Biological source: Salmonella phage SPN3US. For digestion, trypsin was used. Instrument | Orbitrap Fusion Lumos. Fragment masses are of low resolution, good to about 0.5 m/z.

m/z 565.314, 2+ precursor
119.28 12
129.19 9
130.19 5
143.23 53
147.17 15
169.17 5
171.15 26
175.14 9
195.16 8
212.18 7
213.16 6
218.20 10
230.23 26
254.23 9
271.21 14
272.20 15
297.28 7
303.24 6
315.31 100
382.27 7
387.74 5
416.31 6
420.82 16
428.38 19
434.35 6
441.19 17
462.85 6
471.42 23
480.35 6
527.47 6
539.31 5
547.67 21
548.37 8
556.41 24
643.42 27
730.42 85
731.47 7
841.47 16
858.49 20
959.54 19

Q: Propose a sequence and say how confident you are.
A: GLTQSSQLPAK, 99%

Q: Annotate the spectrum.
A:
y3: 315.31
y7: 730.42
a2: 143.23
y6: 643.42
b2: 171.15
y5: 556.41
y9-H2O²⁺: 471.42
y8: 858.49
y9: 959.54
y4: 428.38
y8-H2O²⁺: 420.82
y8-NH3: 841.47
b3: 272.20
y1: 147.17
y2: 218.20
y1-H2O: 129.19
b3-H2O: 254.23
y3-H2O: 297.28
b4-H2O: 382.27
y7 isotope: 731.47
y9²⁺: 480.35
y5-NH3: 539.31

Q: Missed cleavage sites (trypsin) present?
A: Zero.